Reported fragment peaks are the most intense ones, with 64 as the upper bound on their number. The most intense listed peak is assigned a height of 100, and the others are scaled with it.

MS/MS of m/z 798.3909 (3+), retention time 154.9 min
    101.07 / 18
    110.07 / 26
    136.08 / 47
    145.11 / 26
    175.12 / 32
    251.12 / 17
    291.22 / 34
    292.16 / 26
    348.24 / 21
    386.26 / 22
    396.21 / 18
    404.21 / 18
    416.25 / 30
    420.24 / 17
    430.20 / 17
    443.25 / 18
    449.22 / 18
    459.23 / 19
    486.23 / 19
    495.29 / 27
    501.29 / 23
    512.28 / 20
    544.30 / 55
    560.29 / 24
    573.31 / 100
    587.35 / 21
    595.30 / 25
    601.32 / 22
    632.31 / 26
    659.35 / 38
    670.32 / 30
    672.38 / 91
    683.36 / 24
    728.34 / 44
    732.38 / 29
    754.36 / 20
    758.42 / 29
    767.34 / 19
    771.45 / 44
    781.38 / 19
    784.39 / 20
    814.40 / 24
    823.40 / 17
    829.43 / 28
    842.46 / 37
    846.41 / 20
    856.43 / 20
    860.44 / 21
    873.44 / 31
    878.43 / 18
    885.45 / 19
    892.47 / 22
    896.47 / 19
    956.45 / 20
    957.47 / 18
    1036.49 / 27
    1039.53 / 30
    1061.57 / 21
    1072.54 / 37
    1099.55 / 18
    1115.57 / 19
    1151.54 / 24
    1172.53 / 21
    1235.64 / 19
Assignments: 175.12 = y1, 659.35 = y5, 758.42 = y6, 873.44 = y7, 1036.49 = y8, 1151.54 = y9, 573.31 = b3, 672.38 = b4, 771.45 = b5, 1072.54 = b8, 767.34 = y13-H2O^2+, 136.08 = imm(Y), 145.11 = intact tag
Candidate: [iTRAQ4plex]-LWEVVADDVADYDVDQQIR
Certainty: near certain
PTMs: an iTRAQ 4-plex tag on the N-terminus
Error: -6.7 ppm
Intensity explained: 32%
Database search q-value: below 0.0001
Protein match: Transcription termination/antitermination protein NusA (nusA, A0A2W1K6K7)
Protein's organism: Acidithiobacillus ferrooxidans

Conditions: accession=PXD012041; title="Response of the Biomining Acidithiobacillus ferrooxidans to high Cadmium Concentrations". In terms of species, the sample is from Acidithiobacillus ferrooxidans ATCC 53993. Experimental condition: strain: ATCC 53993; material: cells; itraq mix: control (114), adapted to 100 mM CdSO4 (115), 60 min shock in 75 mM CdSO4 (116). The digest was prepared with trypsin. Instrument | TripleTOF 5600.